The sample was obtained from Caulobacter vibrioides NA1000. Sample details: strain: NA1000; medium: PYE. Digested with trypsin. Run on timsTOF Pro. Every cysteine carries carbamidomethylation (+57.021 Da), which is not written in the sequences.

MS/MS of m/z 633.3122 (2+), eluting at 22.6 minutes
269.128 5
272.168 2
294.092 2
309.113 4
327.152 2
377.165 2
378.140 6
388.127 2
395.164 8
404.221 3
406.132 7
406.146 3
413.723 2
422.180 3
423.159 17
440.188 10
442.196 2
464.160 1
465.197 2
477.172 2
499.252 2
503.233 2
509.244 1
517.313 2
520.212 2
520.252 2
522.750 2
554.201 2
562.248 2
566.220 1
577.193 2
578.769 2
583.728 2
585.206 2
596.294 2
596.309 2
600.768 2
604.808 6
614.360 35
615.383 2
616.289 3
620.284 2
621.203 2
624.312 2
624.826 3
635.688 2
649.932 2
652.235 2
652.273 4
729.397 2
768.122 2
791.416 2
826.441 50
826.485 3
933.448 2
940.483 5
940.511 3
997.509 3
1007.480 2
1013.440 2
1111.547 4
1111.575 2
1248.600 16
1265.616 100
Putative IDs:
* GPNGNPDPLASAR (0.99)
Molecular formula: C52H84N18O19
Calculated monoisotopic mass: 1264.6160 Da
Error: -4.9 ppm
Protein match: Catalase-peroxidase (katG, O31066)
Order taken from the database: S11-R13
Labelled peaks:
1265.616: precursor
826.441: y8
614.360: y6
423.159: b5-NH3
440.188: b5
604.808: y12++
269.128: b3
940.483: y9
1111.547: y11
652.273: b7
422.180: b5-H2O
404.221: y4
997.509: y10
517.313: y5
596.294: y12-NH3++
499.252: y10++
624.312: precursor-H2O++
413.723: y8++
933.448: b10
729.397: y7
520.212: b6-NH3